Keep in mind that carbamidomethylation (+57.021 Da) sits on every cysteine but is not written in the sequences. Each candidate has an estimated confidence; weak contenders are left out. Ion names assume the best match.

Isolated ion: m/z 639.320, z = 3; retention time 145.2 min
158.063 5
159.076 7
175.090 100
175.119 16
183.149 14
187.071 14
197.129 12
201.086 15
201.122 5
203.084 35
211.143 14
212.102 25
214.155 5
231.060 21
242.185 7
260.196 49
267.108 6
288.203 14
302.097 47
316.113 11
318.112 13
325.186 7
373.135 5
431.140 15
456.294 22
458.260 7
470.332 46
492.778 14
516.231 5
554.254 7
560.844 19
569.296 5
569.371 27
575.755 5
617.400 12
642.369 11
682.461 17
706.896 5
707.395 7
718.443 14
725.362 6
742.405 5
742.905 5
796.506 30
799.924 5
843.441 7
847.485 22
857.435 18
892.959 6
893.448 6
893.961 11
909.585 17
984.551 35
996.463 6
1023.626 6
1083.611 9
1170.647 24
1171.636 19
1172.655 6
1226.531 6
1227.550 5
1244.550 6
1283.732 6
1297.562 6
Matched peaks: {"internal AD-CO": 159.08, "a2": 175.09, "internal PI-CO": 183.15, "internal AD": 187.07, "internal AE": 201.09, "internal LS": 201.12, "b2": 203.08, "internal PI": 211.14, "internal DD": 231.06, "y2-H2O": 242.19, "y2": 260.20, "internal HE": 267.11, "internal ADD": 302.10, "internal DAE": 316.11, "b3": 318.11, "internal ADDA": 373.14, "internal DDAE": 431.14, "y4": 470.33, "y8^2": 492.78, "y5": 617.40, "y11^2": 642.37, "y12^2": 706.90, "y12^2 iso1": 707.40, "y6": 718.44, "y13^2": 742.41, "y13^2 iso1": 742.91, "y14^2": 799.92, "y7": 847.49, "y15^2": 857.44, "y16^2": 892.96, "y8": 984.55, "y9": 1083.61, "y10": 1170.65, "y11": 1283.73}
Rank 1: MADDAELSVHETFPILK [firm, 99%]
Modifications: none; Chemical formula: C85H134N20O28S; Monoisotopic mass: 1914.9397 Da; Backbone bonds with an ion: 14 of 16; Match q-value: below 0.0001; Source protein: Glyceraldehyde-3-phosphate dehydrogenase-like protein (gap2, Q02PG5); Measured neutral mass: 1914.938 Da; Order not fixed by the main ion series: P14-I15, L16-K17

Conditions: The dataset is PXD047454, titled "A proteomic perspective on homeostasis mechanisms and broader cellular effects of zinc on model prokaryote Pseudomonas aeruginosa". The sample was obtained from Pseudomonas aeruginosa PAO1. Cell pellets lysed in HEPES/SDS, benzonase, DTT/iodoacetamide, magnetic bead (SP3-like) clean-up, trypsin digestion; C18 nanoLC 240-min gradient on Q Exactive, DDA top10 and DIA 24 m/z windows. Conditions of this sample: material: cells; medium: M9 minimal medium; time: 16 h (mid-log phase). For digestion, trypsin was used. Spectra were acquired on Q Exactive.